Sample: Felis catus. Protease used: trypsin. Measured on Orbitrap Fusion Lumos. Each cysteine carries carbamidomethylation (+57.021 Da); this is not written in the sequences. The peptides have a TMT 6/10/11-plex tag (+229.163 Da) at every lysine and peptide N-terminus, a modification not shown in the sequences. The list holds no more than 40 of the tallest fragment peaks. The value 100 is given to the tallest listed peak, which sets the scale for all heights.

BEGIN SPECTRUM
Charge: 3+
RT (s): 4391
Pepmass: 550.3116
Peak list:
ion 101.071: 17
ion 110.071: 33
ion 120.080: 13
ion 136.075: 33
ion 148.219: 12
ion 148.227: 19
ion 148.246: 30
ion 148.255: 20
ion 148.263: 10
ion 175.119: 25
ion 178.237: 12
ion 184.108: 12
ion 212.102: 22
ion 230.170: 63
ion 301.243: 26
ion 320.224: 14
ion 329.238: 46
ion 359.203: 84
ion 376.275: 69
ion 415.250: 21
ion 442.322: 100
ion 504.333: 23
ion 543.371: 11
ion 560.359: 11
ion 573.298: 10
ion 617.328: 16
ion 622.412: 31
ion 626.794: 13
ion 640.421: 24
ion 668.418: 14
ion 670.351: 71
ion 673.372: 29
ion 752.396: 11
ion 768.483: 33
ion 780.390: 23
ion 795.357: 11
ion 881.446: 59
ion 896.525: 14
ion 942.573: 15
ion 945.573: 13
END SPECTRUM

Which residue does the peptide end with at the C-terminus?
It is arginine (R).

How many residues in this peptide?
13 residues in total.

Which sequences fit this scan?
VLPTQPNPVDPSR, probability 0.99

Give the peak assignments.
  175.119 y1
  359.203 y3
  573.298 y5
  670.351 y6
  881.446 y8
  329.238 b1
  442.322 b2
  640.421 b4
  768.483 b5
  622.412 b4-H2O
  301.243 a1
  184.108 internal PN-CO
  212.102 internal PN
  101.071 Imm-Q
  230.170 cleaved tag

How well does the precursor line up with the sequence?
Error in ppm: -1.1 (calculated m/z 550.3122).